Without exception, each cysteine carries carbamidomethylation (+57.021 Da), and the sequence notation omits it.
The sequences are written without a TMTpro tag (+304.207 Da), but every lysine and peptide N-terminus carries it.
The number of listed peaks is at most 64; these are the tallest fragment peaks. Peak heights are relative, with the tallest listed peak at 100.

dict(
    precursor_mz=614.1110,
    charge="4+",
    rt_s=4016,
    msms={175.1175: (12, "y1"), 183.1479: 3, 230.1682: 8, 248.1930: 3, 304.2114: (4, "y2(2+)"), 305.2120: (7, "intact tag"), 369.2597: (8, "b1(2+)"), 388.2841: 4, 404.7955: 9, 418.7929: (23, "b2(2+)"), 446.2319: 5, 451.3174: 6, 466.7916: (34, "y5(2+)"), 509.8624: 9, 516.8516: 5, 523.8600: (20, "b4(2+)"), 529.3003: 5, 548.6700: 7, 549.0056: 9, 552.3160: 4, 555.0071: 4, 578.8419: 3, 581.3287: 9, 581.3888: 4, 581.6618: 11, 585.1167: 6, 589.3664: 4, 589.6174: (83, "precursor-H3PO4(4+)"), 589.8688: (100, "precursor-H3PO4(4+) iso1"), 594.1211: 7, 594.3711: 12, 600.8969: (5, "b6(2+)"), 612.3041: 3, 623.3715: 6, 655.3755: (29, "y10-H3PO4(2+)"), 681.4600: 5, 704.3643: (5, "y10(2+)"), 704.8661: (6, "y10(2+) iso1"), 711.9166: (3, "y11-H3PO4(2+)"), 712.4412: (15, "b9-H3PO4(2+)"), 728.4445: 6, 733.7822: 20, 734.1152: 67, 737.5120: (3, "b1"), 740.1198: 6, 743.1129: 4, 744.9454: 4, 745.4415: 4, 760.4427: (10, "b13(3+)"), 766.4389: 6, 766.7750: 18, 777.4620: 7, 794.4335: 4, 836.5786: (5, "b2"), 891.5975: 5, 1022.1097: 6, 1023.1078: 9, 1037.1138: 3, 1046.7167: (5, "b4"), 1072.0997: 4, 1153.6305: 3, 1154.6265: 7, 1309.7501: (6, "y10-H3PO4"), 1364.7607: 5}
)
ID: KVPLPGPGS[Phospho]PEVKR (confidence 99%)
Molecular formula: C90[13C]21H189N22[15N]6O30P; Calculated monoisotopic mass: 2452.4389 Da; Matched intensity: 53%; Backbone bonds with an ion: 7 of 13; Protein match: Caskin-1 (CASKIN1, Q8WXD9); Location: 1249-1262; Organism: Homo sapiens; Residues the ladder does not order: P3-L4, P5-G6, P7-S9, P10-V12

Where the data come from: The study's record names Homo sapiens and Bos taurus. Tryptic digests labelled with TMTpro, quenched/treated with Tris, hydroxylamine or methylamine (or methanol, ammonium hydroxide for protein mix, 3 h); channels pooled and phosphopeptides enriched with magnetic Zr IMAC beads; LC-MS/MS on Orbitrap Ascend. Sample conditions: strain: Expi293; material: cell line tryptic peptides; treatment: pooled quench conditions; extract: phosphopeptide enriched (Zr IMAC); pooled channels: Tris, hydroxylamine, methylamine quench. The proteins underwent trypsin digestion. For these measurements the instrument was Orbitrap Ascend and fragmentation was done by HCD.